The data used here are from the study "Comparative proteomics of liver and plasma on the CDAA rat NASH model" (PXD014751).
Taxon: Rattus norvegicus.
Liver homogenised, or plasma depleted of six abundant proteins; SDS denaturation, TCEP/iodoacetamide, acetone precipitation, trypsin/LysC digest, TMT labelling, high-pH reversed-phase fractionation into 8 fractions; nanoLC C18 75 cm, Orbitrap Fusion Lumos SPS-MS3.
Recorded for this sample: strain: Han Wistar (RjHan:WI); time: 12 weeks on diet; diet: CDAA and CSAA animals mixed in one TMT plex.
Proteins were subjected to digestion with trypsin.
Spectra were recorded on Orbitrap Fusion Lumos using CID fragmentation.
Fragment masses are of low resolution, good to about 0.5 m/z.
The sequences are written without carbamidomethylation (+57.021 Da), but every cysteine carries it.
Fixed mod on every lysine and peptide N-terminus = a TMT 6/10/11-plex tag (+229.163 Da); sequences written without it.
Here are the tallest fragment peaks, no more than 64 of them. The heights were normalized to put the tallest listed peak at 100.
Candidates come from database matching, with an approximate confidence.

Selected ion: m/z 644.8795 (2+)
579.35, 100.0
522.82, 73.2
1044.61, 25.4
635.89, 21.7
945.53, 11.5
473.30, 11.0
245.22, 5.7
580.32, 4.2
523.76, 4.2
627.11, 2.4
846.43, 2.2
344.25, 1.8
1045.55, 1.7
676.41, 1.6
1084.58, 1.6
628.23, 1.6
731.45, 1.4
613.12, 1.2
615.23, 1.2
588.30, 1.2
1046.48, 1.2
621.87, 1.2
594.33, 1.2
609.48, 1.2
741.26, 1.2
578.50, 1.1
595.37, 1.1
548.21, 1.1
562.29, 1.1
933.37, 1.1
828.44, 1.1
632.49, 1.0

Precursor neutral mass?
1287.744 Da, obtained as 2 × (m/z − 1.00728).

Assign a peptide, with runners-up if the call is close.
ISSDVDVVLL (confidence 99%)

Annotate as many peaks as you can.
245.22: y2, 344.25: y3, 635.89: p-H2O^2, 731.45: b5, 846.43: b6, 945.53: b7, 1044.61: b8, 1045.55: b8 13C

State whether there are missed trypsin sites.
There are none.

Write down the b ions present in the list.
b5, b6, b7 and b8.

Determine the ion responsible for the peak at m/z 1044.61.
m/z 1044.61 represents b8, namely the first 8 residues (ISSDVDVV), charge 1+.